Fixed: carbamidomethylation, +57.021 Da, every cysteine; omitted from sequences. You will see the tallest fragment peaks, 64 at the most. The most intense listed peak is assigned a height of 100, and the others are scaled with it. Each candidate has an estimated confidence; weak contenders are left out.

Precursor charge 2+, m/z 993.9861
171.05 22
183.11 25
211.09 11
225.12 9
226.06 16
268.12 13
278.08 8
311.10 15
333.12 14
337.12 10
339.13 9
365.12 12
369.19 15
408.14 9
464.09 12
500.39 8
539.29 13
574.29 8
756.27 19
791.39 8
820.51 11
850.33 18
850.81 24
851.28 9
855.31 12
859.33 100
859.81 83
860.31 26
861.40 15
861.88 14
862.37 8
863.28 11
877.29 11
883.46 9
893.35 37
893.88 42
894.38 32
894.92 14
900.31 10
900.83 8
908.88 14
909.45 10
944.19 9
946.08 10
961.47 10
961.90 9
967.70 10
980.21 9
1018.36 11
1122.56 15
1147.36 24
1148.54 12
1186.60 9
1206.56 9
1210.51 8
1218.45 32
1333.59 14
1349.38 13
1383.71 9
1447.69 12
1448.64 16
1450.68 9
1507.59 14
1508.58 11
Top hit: VAVPLGTMAEYVFDESMK
P(correct): 99%
Calculated mass: 1985.9478 Da | Precursor mass error: +4.9 ppm | Intensity explained: 31% | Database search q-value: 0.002 | Residues whose order the peaks leave open: V1-A2, P4-L5, F13-E15, M17-K18
Peak annotations: b2 = 171.05, y2 = 278.08, a4 = 339.13, y3 = 365.12, y9(2+) = 574.29, y6 = 756.27, y7 = 855.31, y15(2+) = 859.33, y16(2+) = 908.88, y8 = 1018.36, y9 = 1147.36, y9 isotope = 1148.54, y10 = 1218.45, y11 = 1349.38, y12 = 1450.68, y13 = 1507.59, y13 isotope = 1508.58

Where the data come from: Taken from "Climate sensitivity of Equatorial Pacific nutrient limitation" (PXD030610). Surface-seawater microbial communities were sampled at five major sites along a tropical Pacific transect running from iron-limited to nitrogen-limited waters, alongside nutrient-addition bioassays and fluorescence measurements. The metaproteomes, focused on Prochlorococcus nutrient-stress and photosystem proteins, were compared across the iron-to-nitrogen limitation transition. Sample details: organism: marine plankton community; material: filtered near-surface seawater particles. The digestion used trypsin. The experiment used Orbitrap Fusion as its mass spectrometer. Fragments were measured at unit resolution, so match them within 0.5 m/z.